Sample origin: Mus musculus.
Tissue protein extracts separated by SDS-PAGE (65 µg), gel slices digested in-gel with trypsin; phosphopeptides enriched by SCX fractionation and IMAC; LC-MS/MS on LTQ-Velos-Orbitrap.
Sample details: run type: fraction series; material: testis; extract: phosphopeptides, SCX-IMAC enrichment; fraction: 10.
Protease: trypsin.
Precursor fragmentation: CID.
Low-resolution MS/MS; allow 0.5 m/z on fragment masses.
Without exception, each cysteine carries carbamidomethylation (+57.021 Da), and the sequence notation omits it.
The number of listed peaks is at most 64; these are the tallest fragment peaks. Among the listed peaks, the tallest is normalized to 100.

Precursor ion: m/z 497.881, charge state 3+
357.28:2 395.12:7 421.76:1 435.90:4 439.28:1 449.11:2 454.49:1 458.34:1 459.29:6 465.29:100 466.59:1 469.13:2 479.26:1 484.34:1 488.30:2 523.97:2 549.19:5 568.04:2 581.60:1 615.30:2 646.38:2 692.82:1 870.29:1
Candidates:
1) SLREES[+79.9663]WEYGR, 99%
Molecular formula: C61H91N18O24P; Calculated monoisotopic mass: 1490.6191 Da; Share of listed intensity explained: 80%; Backbone bonds with an ion: 3 of 10; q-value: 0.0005; Protein: Putative RNA-binding protein Luc7-like 1 (Luc7l, Q9CYI4); Residues: 331-341; Taxon: Mus musculus; Measured neutral mass: 1490.621 Da
Marked peaks:
| m/z | ion |
|---|---|
| 395.12 | y3 |
| 435.90 | b7-H3PO4^2+ |
| 465.29 | precursor-H3PO4^3+ |
| 523.97 | y4 |
| 549.19 | b8^2+ |
| 646.38 | y9^2+ |